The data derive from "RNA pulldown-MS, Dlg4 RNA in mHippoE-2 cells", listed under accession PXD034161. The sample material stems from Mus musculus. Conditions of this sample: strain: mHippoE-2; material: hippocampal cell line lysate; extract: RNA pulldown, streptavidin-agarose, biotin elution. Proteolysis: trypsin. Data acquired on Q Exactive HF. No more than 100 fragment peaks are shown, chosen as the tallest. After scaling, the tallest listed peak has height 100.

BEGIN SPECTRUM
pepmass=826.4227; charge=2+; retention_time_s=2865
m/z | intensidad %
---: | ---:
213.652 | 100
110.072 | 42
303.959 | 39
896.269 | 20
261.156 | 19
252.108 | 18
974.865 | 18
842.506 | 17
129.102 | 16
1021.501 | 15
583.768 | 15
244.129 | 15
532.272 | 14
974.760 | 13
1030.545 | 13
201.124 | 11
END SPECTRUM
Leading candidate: HNQELASQLVAAENK
Confidence in the match: 0.90
Next best: none in contention
Mods: none
Theoretical neutral mass: 1650.8325 Da
Precursor mass error: -1.0 ppm
Bond coverage: 5 of 14
Protein match: Centrosomal protein of 57 kDa (Cep57, Q8CEE0)
Observed mass: 1650.831 Da
Order taken from the database: H1-N2, Q3-L5, A6-L9, A11-E13, N14-K15
Peaks accounted for: 110.072 immonium H, 129.102 y1-18, 244.129 y2-17, 252.108 b2, 261.156 y2, 532.272 y5, 1021.501 b9, 1030.545 y10